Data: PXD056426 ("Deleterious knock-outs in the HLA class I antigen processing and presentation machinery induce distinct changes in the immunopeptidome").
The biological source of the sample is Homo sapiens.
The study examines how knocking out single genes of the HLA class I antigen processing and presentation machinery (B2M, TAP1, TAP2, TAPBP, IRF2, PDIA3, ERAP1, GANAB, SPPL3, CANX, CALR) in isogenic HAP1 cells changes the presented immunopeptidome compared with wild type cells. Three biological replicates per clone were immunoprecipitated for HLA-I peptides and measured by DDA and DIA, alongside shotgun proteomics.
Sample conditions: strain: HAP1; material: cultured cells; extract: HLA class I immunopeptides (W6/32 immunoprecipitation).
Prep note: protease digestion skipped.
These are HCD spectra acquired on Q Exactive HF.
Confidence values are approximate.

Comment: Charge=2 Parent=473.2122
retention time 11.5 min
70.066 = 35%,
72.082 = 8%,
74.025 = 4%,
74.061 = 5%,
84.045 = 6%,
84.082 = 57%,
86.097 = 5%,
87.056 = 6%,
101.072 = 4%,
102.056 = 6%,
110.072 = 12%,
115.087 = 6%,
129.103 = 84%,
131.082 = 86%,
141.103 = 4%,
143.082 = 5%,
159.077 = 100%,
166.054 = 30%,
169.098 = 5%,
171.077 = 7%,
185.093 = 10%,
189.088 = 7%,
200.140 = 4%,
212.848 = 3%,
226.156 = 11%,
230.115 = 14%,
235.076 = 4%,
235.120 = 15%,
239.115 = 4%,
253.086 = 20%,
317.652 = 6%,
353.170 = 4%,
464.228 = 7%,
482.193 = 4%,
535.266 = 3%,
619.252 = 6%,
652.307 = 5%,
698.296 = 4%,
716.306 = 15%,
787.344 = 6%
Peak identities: 166.05 (y(1)) | 253.09 (y(2)) | 482.19 (y(4)) | 619.25 (y(5)) | 716.31 (y(6)) | 787.34 (y(7)) | 159.08 (b(2)) | 230.12 (b(3)) | 464.23 (b(5)) | 102.06 (y(1)-CH4SO) | 189.09 (y(2)-CH4SO) | 235.08 (y(2)-H2O) | 652.31 (y(6)-CH4SO) | 698.30 (y(6)-H2O) | 131.08 (a(2)) | 115.09 (internal AA-CO) | 141.10 (internal AP-CO) | 143.08 (internal AA) | 169.10 (internal AP) | 235.12 (internal PH) | 239.12 (internal HT) | 70.07 (immonium P) | 74.06 (immonium T) | 84.05 (immonium Q-NH3) | 101.07 (immonium Q) | 110.07 (immonium H)
Best match: SAAPHTQSM[Oxidation] [almost certain]
PTMs: oxidation on M9 | Theoretical neutral mass: 944.4022 Da | Intensity explained: 66% | Bond coverage: 6 of 8 | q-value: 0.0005 | Taxon: Homo sapiens | Precursor neutral mass: 944.410 Da | Residues the ladder does not order: S1-A2, T6-Q7